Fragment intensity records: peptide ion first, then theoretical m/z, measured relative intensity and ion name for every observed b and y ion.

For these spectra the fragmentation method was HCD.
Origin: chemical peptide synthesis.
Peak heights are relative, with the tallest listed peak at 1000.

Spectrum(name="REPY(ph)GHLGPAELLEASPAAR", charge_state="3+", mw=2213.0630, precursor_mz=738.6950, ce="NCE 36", mz=np.array([175.1190, 286.1510, 410.6605, 414.2459, 467.2025, 495.7133, 501.2780, 544.2397, 572.3151, 579.7582, 644.2795, 683.2549, 700.8215, 701.3577, 757.3636, 814.4418, 820.3138, 821.8849, 927.5258, 933.3978, 990.4193, 1056.5684, 1127.6055, 1224.6583, 1281.6797]), intensity=np.array([340, 600, 1000, 280, 220, 630, 250, 140, 610, 340, 860, 80, 410, 890, 90, 880, 480, 90, 520, 250, 250, 320, 170, 270, 520]), label=["y1", "b2", "b6++", "y4", "b7++", "b8++", "y5", "b9++", "y6", "b10++", "b11++", "b5", "b12++", "y7", "b13++", "y8", "b6", "b14++", "y9", "b7", "b8", "y10", "y11", "y12", "y13"])

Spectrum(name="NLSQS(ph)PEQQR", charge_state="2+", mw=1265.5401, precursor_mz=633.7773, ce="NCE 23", mz=np.array([175.1190, 228.1343, 303.1775, 315.1663, 431.2361, 443.2249, 476.6978, 520.2139, 576.7559, 657.3315, 824.3298, 836.3186, 952.3884, 964.3772, 1039.4204, 1092.4358]), intensity=np.array([100, 680, 180, 130, 80, 70, 90, 860, 220, 470, 430, 40, 160, 40, 1000, 60]), label=["y1", "b2", "y2", "b3", "y3", "b4", "y7++", "y8++", "y9++", "y5", "y6", "b7", "y7", "b8", "y8", "b9"])

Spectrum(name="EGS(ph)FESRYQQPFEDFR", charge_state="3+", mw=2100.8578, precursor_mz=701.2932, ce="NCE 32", mz=np.array([175.1190, 187.0713, 322.1874, 354.0697, 405.6927, 437.2143, 566.2569, 693.3335, 713.3253, 736.8495, 801.3708, 810.3781, 874.9050, 938.4366]), intensity=np.array([60, 40, 560, 30, 210, 50, 140, 60, 160, 310, 230, 1000, 120, 200]), label=["y1", "b2", "y2", "b3", "y6++", "y3", "y4", "y10++", "y5", "y11++", "y12++", "y6", "y13++", "y7"])

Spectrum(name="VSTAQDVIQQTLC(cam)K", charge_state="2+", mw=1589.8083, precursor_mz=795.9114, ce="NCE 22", mz=np.array([147.1128, 187.1077, 288.1554, 307.1435, 359.1925, 420.2275, 487.2511, 521.2752, 602.2780, 616.8188, 649.3338, 652.3373, 701.3464, 702.8612, 746.3772, 777.3923, 814.4305, 890.4764, 942.4891, 989.5448, 1070.5476, 1104.5718, 1171.5953, 1232.6304, 1284.6794, 1303.6675, 1404.7151, 1444.7101, 1491.7472]), intensity=np.array([200, 91, 73, 473, 200, 273, 273, 455, 273, 200, 436, 218, 327, 545, 236, 1000, 255, 1000, 146, 364, 146, 764, 73, 527, 55, 164, 73, 73, 18]), label=["y1", "b2", "b3", "y2", "b4", "y3", "b5", "y4", "b6", "y10++", "y5", "y11++", "b7", "y12++", "y13++", "y6", "b8", "y7", "b9", "y8", "b10", "y9", "b11", "y10", "b12", "y11", "y12", "b13", "y13"])

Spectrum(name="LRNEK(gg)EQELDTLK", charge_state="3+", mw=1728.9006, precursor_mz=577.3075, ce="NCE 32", mz=np.array([147.1128, 260.1969, 270.1924, 361.2445, 378.2116, 442.7329, 476.2715, 513.2780, 589.3555, 718.3981, 755.4158, 846.4567, 884.4584, 975.4993]), intensity=np.array([780, 340, 180, 500, 140, 250, 390, 710, 800, 1000, 240, 690, 170, 390]), label=["y1", "y2", "b2", "y3", "b5++", "b6++", "y4", "b4", "y5", "y6", "b5", "y7", "b6", "y8"])